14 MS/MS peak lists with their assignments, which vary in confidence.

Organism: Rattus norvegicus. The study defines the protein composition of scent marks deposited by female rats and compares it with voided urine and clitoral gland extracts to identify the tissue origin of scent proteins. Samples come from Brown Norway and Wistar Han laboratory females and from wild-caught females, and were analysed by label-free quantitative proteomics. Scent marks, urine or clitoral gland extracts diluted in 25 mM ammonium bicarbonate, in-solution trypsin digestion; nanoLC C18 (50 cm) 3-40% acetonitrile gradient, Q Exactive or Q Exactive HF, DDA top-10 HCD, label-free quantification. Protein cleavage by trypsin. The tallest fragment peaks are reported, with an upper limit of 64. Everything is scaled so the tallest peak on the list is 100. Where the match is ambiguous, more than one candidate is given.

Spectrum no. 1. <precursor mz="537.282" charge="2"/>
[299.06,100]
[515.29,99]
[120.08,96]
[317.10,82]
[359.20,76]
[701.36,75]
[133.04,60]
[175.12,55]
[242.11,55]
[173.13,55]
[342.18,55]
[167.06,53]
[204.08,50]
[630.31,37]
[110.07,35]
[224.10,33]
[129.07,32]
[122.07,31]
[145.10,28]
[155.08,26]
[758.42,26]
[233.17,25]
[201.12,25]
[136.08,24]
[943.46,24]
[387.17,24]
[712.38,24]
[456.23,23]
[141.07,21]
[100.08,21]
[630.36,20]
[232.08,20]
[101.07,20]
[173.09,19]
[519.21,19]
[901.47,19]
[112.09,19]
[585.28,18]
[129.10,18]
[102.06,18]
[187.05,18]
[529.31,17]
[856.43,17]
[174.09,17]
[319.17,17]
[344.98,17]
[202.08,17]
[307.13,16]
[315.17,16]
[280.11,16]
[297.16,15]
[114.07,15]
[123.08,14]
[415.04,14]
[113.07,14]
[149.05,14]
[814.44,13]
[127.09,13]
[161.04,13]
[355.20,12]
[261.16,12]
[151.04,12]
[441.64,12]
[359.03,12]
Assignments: [(175.12, "y1 +R"), (359.20, "y3 +PS"), (515.29, "y5 +GV"), (701.36, "y7 +AD"), (814.44, "y8 +L"), (901.47, "y9 +S"), (173.09, "b2 +AT"), (342.18, "y3-NH3"), (155.08, "b2-H2O"), (242.11, "b3-H2O"), (355.20, "b4-H2O"), (145.10, "a2"), (112.09, "Imm-R-NH3")]
Sequence: ATSLADGVPSR, 99%

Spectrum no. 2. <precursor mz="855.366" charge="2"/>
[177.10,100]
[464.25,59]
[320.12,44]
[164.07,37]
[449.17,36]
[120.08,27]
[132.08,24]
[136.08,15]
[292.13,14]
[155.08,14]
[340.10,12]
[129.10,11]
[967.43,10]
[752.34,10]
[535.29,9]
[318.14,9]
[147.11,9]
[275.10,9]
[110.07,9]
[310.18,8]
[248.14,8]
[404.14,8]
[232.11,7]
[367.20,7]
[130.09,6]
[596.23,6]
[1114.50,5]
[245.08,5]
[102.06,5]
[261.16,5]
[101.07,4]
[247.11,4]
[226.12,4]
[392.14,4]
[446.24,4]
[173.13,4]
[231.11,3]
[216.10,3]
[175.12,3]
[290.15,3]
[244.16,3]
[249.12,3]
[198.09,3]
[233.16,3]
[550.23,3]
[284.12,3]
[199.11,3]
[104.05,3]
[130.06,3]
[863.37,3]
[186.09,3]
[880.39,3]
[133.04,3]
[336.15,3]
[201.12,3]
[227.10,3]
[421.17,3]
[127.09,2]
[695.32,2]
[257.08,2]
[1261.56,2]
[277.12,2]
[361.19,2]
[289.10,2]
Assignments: [(147.11, "y1 +K"), (310.18, "y2 +Y"), (367.20, "y3 +G"), (464.25, "y4 +P"), (535.29, "y5 +A"), (695.32, "y6 +C[Carbamidomethyl]"), (752.34, "y7 +G"), (880.39, "y8 +Q"), (967.43, "y9 +S"), (1114.50, "y10 +F"), (1261.56, "y11 +F"), (320.12, "b2 +[Carbamidomethyl]-FD"), (449.17, "b3 +E"), (596.23, "b4 +F"), (129.10, "y1-H2O"), (130.09, "y1-NH3"), (446.24, "y4-H2O"), (863.37, "y8-NH3"), (177.10, "a1"), (292.13, "a2"), (421.17, "a3"), (127.09, "int(PG-CO)"), (155.08, "int(PG)"), (186.09, "int(QG)"), (198.09, "int(SQ-H2O)"), (216.10, "int(SQ)"), (226.12, "int(APG)"), (245.08, "int(DE)"), (249.12, "int(EF-CO)"), (277.12, "int(EF)"), (289.10, "int(GC[Carbamidomethyl]A)"), (318.14, "int(PGY)"), (392.14, "int(DEF)"), (101.07, "Imm-Q"), (102.06, "Imm-E"), (120.08, "Imm-F"), (133.04, "Imm-C(cam)"), (136.08, "Imm-Y")]
Sequence: [Carbamidomethyl]-FDEFFSQGC[Carbamidomethyl]APGYK, 75%

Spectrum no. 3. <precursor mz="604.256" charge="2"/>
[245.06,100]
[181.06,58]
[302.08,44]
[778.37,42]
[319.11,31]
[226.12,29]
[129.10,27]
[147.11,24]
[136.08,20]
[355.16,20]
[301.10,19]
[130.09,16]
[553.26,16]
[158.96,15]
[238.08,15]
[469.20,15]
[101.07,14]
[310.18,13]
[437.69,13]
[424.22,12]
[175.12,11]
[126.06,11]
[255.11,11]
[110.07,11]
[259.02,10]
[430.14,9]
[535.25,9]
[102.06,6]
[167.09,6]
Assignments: [(147.11, "y1 +K"), (310.18, "y2 +Y"), (424.22, "y3 +N"), (553.26, "y4 +E"), (778.37, "y6 +PQ"), (245.06, "b2 +M[Oxidation]N[Ammonia-loss]"), (302.08, "b3 +G"), (430.14, "b4 +Q"), (129.10, "y1-H2O"), (130.09, "y1-NH3"), (535.25, "y4-H2O"), (181.06, "b2-CH4SO"), (238.08, "b3-CH4SO"), (226.12, "int(QP)"), (355.16, "int(PQE)"), (469.20, "int(PQEN)"), (101.07, "Imm-Q"), (102.06, "Imm-E"), (136.08, "Imm-Y")]
Sequence: M[Oxidation]N[Ammonia-loss]GQPQENYK, 55%; else M[Oxidation]NGQ[Ammonia-loss]PQENYK, 20%
Localization is not certain.

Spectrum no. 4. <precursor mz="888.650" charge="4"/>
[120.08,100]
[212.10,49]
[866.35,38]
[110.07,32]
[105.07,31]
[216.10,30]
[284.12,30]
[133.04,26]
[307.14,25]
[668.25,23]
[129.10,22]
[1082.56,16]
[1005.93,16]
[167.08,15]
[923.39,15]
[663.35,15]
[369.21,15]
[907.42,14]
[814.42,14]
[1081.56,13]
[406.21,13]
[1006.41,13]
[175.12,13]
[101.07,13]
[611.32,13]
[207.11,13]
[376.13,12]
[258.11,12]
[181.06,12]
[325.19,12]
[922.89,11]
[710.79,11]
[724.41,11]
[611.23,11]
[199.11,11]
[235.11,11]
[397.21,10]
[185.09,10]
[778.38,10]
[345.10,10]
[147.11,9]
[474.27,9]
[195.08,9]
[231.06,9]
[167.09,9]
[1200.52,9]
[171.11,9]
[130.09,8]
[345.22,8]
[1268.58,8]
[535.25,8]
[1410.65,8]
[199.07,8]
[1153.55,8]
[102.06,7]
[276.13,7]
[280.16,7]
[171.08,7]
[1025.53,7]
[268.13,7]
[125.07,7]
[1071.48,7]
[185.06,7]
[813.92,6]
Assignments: [(147.11, "y1 +K"), (307.14, "y2 +C[Carbamidomethyl]"), (406.21, "y3 +V"), (535.25, "y4 +E"), (268.13, "y4(2+)"), (663.35, "y5 +K"), (778.38, "y6 +D"), (907.42, "y7 +E"), (1153.55, "y9 +FV"), (1268.58, "y10 +D"), (1410.65, "y12 +AA"), (216.10, "b2 +SQ"), (376.13, "b3 +C[Carbamidomethyl]"), (611.23, "b10(2+)"), (668.25, "b11(2+) +N"), (866.35, "b15(2+)"), (922.89, "b16(2+) +L"), (1071.48, "b19(2+) +PSI"), (129.10, "y1-H2O"), (130.09, "y1-NH3"), (199.07, "b2-NH3"), (1005.93, "b18-H2O(2+)"), (1006.41, "b18-NH3(2+)"), (167.08, "int(PS-H2O)"), (185.09, "int(PS)"), (258.11, "int(AAD)"), (284.12, "int(PAD)"), (325.19, "int(NIP)"), (369.21, "int(PSIA)"), (397.21, "int(IPAD)"), (101.07, "Imm-Q"), (102.06, "Imm-E"), (110.07, "Imm-H"), (120.08, "Imm-F"), (133.04, "Imm-C(cam)"), (923.39, "b16(2+) M+1")]
Sequence: SQC[Carbamidomethyl]LAEIEHDNIPADLPSIAADFVEDKEVC[Carbamidomethyl]K with a calcium ion in place of two protons (+37.947 Da); the site is not settled, 90%

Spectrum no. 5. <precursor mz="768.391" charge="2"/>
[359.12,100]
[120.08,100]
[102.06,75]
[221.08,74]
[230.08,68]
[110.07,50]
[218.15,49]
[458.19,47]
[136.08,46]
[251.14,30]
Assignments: [(218.15, "y2 +AK"), (230.08, "b2 +[Carbamyl]-GE"), (359.12, "b3 +E"), (458.19, "b4 +V"), (102.06, "Imm-E"), (120.08, "Imm-F")]
Sequence: [Carbamyl]-GEEVAFWTELLAK, 40%

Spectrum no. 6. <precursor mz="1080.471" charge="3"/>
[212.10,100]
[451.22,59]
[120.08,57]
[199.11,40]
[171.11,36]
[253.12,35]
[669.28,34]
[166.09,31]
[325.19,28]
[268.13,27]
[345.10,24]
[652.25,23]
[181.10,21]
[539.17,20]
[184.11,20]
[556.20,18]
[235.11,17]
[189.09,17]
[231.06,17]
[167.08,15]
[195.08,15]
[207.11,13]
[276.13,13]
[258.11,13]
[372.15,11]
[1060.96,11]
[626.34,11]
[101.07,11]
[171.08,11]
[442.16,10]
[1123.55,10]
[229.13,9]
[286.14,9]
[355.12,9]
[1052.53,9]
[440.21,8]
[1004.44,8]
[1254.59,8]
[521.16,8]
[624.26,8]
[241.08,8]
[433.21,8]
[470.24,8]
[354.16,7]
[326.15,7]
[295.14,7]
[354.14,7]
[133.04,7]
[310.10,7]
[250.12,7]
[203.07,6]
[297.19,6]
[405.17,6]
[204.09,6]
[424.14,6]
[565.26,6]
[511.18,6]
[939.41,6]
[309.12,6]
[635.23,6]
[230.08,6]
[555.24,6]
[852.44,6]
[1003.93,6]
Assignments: [(166.09, "y1 +F"), (253.12, "y2 +S"), (354.16, "y3 +T"), (451.22, "y4 +P"), (565.26, "y5 +N"), (231.06, "b2 +DD"), (345.10, "b3 +N"), (442.16, "b4 +P"), (556.20, "b5 +N"), (669.28, "b6 +L"), (235.11, "y2-H2O"), (433.21, "y4-H2O"), (424.14, "b4-H2O"), (539.17, "b5-NH3"), (652.25, "b6-NH3"), (203.07, "a2"), (268.13, "int(PTS-H2O)"), (286.14, "int(PTS)"), (325.19, "int(PNL)"), (326.15, "int(NPN)"), (354.14, "int(QEN-H2O)"), (372.15, "int(QEN)"), (405.17, "int(FQE)"), (470.24, "int(PPFQ)"), (626.34, "int(PPFQR)"), (101.07, "Imm-Q"), (120.08, "Imm-F"), (133.04, "Imm-C(cam)")]
Sequence: DDNPNLPPFQRPEAEAMC[Carbamidomethyl]TSFQENPTSF, 90%

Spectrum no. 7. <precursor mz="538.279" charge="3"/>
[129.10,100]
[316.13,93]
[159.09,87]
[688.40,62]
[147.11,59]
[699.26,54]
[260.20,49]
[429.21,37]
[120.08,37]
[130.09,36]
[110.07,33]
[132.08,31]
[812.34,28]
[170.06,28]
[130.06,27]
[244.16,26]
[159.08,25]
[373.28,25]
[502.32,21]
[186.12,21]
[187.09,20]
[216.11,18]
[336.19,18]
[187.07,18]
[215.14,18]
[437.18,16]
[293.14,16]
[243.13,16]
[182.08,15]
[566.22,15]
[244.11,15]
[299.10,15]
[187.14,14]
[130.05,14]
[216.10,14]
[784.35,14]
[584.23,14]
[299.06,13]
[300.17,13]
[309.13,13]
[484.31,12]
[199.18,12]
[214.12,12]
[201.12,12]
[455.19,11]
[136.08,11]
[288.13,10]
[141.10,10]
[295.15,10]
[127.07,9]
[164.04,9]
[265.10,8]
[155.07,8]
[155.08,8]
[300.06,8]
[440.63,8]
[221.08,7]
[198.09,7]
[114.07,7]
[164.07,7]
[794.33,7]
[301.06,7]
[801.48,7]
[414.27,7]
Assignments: [(147.11, "y1 +K"), (260.20, "y2 +L"), (373.28, "y3 +I"), (187.14, "y3(2+)"), (502.32, "y4 +E"), (688.40, "y5 +W"), (801.48, "y6 +I"), (455.19, "b5"), (584.23, "b6 +E"), (699.26, "b7 +D"), (812.34, "b8 +L"), (129.10, "y1-H2O"), (130.09, "y1-NH3"), (484.31, "y4-H2O"), (336.19, "y5-NH3(2+)"), (437.18, "b5-H2O"), (566.22, "b6-H2O"), (794.33, "b8-H2O"), (784.35, "a8"), (429.21, "int(IWE)"), (159.09, "Imm-W")]
Sequence: N[Ammonia-loss]GDGKEDLIWEILK, 70%

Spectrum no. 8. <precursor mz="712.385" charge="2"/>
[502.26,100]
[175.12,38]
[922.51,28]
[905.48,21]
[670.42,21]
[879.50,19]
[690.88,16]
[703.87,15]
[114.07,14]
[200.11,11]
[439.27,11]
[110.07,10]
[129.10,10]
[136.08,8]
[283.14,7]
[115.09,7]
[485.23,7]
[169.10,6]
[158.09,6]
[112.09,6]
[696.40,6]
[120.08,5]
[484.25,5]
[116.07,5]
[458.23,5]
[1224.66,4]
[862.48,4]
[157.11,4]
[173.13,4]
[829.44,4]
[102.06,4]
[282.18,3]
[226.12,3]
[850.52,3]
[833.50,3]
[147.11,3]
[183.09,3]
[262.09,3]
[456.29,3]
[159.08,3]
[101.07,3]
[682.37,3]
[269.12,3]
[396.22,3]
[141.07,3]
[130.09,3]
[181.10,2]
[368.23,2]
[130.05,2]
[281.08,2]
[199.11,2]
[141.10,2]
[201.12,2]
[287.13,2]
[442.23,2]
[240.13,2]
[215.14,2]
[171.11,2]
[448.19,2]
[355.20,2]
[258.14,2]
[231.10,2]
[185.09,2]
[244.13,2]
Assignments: [(175.12, "y1 +R"), (502.26, "y4 +PTE"), (829.44, "y7 +LVD"), (1224.66, "y11"), (200.11, "b1 +[Carbamyl]-R"), (922.51, "b8"), (157.11, "y1-H2O"), (158.09, "y1-NH3"), (287.13, "y2-NH3"), (484.25, "y4-H2O"), (485.23, "y4-NH3"), (905.48, "b8-NH3"), (703.87, "p-NH3(2+)"), (141.10, "int(PA-CO)"), (169.10, "int(PA)"), (171.11, "int(PT-CO)"), (181.10, "int(PT-H2O)"), (199.11, "int(PT)"), (231.10, "int(TE)"), (283.14, "int(PAN)"), (396.22, "int(PANI)"), (102.06, "Imm-E"), (112.09, "Imm-R-NH3")]
Sequence: [Carbamyl]-RPANILVDPTER, 40%

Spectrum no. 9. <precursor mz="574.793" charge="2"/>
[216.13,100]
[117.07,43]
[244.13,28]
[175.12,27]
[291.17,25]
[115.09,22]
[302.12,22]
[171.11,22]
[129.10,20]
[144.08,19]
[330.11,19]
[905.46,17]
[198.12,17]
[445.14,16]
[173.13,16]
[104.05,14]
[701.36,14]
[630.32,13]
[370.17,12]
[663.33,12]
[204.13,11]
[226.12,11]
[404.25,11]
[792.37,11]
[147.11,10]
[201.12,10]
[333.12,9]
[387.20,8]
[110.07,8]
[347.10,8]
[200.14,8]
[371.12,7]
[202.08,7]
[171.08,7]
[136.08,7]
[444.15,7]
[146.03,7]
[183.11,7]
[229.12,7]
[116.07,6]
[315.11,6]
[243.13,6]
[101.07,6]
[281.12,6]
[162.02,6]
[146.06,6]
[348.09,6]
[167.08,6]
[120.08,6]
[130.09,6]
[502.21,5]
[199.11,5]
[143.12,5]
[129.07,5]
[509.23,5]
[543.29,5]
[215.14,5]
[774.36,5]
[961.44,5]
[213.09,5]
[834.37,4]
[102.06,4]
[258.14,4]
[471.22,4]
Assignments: [(147.11, "y1 +K"), (204.13, "y2 +G"), (291.17, "y3 +S"), (404.25, "y4 +L"), (663.33, "y7 +GSD"), (792.37, "y8 +E"), (905.46, "y9 +I"), (244.13, "b2 +[Carbamidomethyl]-SV"), (129.10, "y1-H2O"), (130.09, "y1-NH3"), (774.36, "y8-H2O"), (226.12, "b2-H2O"), (117.07, "a1"), (216.13, "a2"), (258.14, "int(LSG)"), (102.06, "Imm-E")]
Sequence: [Carbamidomethyl]-SVIEGSDLSGK, 70%

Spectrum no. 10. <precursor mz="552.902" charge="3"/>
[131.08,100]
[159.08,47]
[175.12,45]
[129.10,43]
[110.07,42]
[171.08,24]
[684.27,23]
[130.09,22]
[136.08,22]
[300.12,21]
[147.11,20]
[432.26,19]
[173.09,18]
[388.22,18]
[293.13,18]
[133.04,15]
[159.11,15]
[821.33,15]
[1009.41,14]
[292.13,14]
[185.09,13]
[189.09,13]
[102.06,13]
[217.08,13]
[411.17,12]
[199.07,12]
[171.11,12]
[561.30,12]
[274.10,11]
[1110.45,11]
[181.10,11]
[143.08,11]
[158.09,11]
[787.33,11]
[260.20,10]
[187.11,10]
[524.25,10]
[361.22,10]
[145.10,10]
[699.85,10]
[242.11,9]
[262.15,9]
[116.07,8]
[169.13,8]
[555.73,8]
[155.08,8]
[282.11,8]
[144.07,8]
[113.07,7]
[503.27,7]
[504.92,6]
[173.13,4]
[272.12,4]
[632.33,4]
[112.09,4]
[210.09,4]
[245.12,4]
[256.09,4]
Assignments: [(175.12, "y1 +R"), (524.25, "y4 +AYD"), (684.27, "y5 +C[Carbamidomethyl]"), (821.33, "y6 +H"), (411.17, "y6(2+)"), (1009.41, "y8 +ST"), (1110.45, "y9 +T"), (555.73, "y9(2+)"), (159.08, "b2 +SA"), (274.10, "b3 +D"), (158.09, "y1-NH3"), (256.09, "b3-H2O"), (131.08, "a2"), (145.10, "int(TA-CO)"), (155.08, "int(TA-H2O)"), (171.08, "int(TS-H2O)"), (173.09, "int(TA)"), (189.09, "int(TS)"), (199.07, "int(DT-H2O)"), (217.08, "int(DT)"), (110.07, "Imm-H"), (112.09, "Imm-R-NH3"), (133.04, "Imm-C(cam)"), (136.08, "Imm-Y")]
Sequence: SADTTATSTHC[Carbamidomethyl]AYDR, 99%

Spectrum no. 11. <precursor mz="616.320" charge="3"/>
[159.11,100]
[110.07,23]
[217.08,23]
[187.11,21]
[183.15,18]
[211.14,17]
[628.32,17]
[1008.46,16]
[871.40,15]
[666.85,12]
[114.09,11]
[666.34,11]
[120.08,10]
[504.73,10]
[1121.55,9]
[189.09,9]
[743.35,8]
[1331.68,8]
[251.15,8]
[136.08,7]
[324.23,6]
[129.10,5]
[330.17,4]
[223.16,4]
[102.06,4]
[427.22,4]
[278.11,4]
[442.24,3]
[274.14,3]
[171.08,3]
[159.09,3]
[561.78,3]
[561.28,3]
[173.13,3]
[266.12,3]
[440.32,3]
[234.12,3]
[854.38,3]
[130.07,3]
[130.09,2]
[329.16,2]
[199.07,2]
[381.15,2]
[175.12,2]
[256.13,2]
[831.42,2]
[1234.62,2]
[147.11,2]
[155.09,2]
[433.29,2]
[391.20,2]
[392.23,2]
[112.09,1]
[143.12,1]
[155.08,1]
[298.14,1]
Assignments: [(175.12, "y1 +R"), (329.16, "y3 +N[Ammonia-loss]G"), (442.24, "y4 +L"), (628.32, "y5 +W"), (743.35, "y6 +D"), (871.40, "y7 +Q"), (1008.46, "y8 +H"), (504.73, "y8(2+)"), (1121.55, "y9 +L"), (561.28, "y9(2+)"), (1234.62, "y10 +I"), (1331.68, "y11 +P"), (666.34, "y11(2+)"), (187.11, "b2 +SV"), (274.14, "b3 +S"), (854.38, "y7-NH3"), (256.13, "b3-H2O"), (159.11, "a2"), (183.15, "int(LP-CO)"), (189.09, "int(SE-CO)"), (199.07, "int(SE-H2O)"), (211.14, "int(LP)"), (217.08, "int(SE)"), (223.16, "int(LH-CO)"), (251.15, "int(LH)"), (266.12, "int(HQ)"), (324.23, "int(LPI)"), (330.17, "int(SEL)"), (381.15, "int(HQD)"), (427.22, "int(SELP)"), (102.06, "Imm-E"), (110.07, "Imm-H"), (112.09, "Imm-R-NH3"), (159.09, "Imm-W"), (561.78, "y9(2+) M+1"), (666.85, "y11(2+) M+1")]
Sequence: SVSELPILHQDWLN[Ammonia-loss]GR, 70%

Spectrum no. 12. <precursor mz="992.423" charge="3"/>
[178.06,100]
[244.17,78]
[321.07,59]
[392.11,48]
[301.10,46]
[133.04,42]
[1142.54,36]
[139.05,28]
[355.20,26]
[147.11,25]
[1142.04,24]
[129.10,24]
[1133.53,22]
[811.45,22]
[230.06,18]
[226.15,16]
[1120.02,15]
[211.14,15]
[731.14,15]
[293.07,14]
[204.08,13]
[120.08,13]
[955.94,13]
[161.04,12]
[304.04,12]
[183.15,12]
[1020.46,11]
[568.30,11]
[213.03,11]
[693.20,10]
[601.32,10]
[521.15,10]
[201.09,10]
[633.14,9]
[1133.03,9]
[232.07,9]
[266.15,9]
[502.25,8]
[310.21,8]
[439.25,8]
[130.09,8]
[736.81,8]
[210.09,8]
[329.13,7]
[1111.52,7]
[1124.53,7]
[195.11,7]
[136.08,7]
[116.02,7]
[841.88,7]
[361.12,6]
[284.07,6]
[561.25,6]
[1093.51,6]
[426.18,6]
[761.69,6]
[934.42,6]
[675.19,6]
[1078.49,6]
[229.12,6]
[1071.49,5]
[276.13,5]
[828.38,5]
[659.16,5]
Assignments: [(147.11, "y1 +K"), (244.17, "y2 +P"), (502.25, "y4 +EE"), (601.32, "y5 +V"), (811.45, "y7 +PL"), (1093.51, "y19(2+)"), (1142.04, "y20(2+) +P"), (321.07, "b2 +C[Carbamidomethyl]C[Carbamidomethyl]"), (392.11, "b3 +A"), (521.15, "b4 +E"), (693.20, "b6 +GD"), (129.10, "y1-H2O"), (130.09, "y1-NH3"), (226.15, "y2-H2O"), (355.20, "y3-H2O"), (1133.03, "y20-H2O(2+)"), (1133.53, "y20-NH3(2+)"), (675.19, "b6-H2O"), (133.04, "a1"), (293.07, "a2"), (183.15, "int(PL-CO)"), (195.11, "int(PP)"), (201.09, "int(AE)"), (204.08, "int(C[Carbamidomethyl]A-CO)"), (211.14, "int(PL)"), (229.12, "int(VE)"), (232.07, "int(C[Carbamidomethyl]A)"), (266.15, "int(PPA)"), (276.13, "int(FQ)"), (310.21, "int(PLV)"), (329.13, "int(PAC[Carbamidomethyl])"), (361.12, "int(C[Carbamidomethyl]AE)"), (426.18, "int(PPAC[Carbamidomethyl])"), (439.25, "int(PLVE)"), (568.30, "int(PLVEE)"), (120.08, "Imm-F"), (136.08, "Imm-Y"), (1142.54, "y20(2+) M+1")]
Sequence: C[Carbamidomethyl]C[Carbamidomethyl]AEGDPPAC[Carbamidomethyl]YGTVLAEFQPLVEEPK with a calcium ion in place of two protons (+37.947 Da) (unlocalised), 40%

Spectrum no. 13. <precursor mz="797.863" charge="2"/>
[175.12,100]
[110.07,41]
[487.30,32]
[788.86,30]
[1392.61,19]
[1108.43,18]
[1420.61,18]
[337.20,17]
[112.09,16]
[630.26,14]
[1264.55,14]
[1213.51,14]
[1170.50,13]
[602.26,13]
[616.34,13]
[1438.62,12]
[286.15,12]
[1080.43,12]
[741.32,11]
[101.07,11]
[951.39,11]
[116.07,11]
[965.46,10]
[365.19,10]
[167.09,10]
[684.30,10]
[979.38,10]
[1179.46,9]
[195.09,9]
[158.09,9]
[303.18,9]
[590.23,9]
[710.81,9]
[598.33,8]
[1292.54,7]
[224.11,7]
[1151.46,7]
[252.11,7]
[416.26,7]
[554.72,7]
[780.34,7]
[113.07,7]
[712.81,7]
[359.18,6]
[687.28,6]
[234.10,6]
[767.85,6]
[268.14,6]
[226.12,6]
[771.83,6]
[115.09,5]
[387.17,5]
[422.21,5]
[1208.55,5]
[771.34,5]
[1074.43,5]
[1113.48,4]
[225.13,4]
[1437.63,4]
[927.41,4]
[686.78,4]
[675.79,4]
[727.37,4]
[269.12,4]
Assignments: [(175.12, "y1 +R"), (303.18, "y2 +Q"), (416.26, "y3 +L"), (487.30, "y4 +A"), (616.34, "y5 +E"), (684.30, "y12(2+)"), (712.81, "y13(2+) +G"), (741.32, "y14(2+) +G"), (365.19, "b4"), (422.21, "b5 +G"), (771.34, "b8 +GEY"), (979.38, "b10 +GE[Cation:Na]"), (1108.43, "b11 +E"), (554.72, "b11(2+)"), (1179.46, "b12 +A"), (590.23, "b12(2+)"), (1292.54, "b13 +L"), (1420.61, "b14 +Q"), (710.81, "b14(2+)"), (158.09, "y1-NH3"), (286.15, "y2-NH3"), (598.33, "y5-H2O"), (1213.51, "y11-NH3"), (675.79, "y12-NH3(2+)"), (337.20, "a4"), (951.39, "a10"), (1080.43, "a11"), (1151.46, "a12"), (1264.55, "a13"), (1392.61, "a14"), (788.86, "p-H2O(2+)"), (167.09, "int(GH-CO)"), (195.09, "int(GH)"), (252.11, "int(GGH)"), (101.07, "Imm-Q"), (110.07, "Imm-H"), (112.09, "Imm-R-NH3")]
Sequence: IGGHGGEYGEEALQR with a sodium ion in place of a proton (+21.982 Da); the site is not settled, 90%

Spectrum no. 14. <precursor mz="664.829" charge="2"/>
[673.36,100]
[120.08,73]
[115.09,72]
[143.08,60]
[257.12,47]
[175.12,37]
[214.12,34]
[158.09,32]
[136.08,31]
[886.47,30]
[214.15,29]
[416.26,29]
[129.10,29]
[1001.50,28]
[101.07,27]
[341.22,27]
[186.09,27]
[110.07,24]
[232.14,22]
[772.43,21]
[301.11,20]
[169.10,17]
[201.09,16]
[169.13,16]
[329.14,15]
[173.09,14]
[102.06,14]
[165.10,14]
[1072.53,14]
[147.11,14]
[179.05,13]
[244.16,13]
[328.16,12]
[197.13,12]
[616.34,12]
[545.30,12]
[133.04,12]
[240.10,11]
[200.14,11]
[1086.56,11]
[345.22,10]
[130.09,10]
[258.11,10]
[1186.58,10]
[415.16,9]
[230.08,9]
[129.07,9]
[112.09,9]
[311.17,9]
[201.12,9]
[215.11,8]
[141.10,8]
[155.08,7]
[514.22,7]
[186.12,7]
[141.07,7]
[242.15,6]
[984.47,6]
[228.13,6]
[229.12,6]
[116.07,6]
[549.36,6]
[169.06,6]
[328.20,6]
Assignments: [(175.12, "y1 +R"), (232.14, "y2 +G"), (345.22, "y3 +L"), (416.26, "y4 +A"), (545.30, "y5 +E"), (616.34, "y6 +A"), (673.36, "y7 +G"), (772.43, "y8 +V"), (886.47, "y9 +N"), (1001.50, "y10 +D"), (1072.53, "y11 +A"), (1186.58, "y12 +N"), (143.08, "b1 +[Carbamyl]-V"), (257.12, "b2 +N"), (328.16, "b3 +A"), (158.09, "y1-NH3"), (215.11, "y2-NH3"), (328.20, "y3-NH3"), (984.47, "y10-NH3"), (240.10, "b2-NH3"), (115.09, "a1"), (101.07, "int(GA-CO)"), (129.07, "int(GA)"), (173.09, "int(AE-CO)"), (186.09, "int(NA)"), (186.12, "int(NV-CO)"), (201.09, "int(AE)"), (214.12, "int(NV)"), (228.13, "int(VGA)"), (230.08, "int(DN)"), (242.15, "int(ALG)"), (258.11, "int(GAE)"), (301.11, "int(NAD)"), (329.14, "int(DNV)"), (415.16, "int(NADN)"), (102.06, "Imm-E"), (112.09, "Imm-R-NH3")]
Sequence: [Carbamyl]-VNADNVGAEALGR, 90%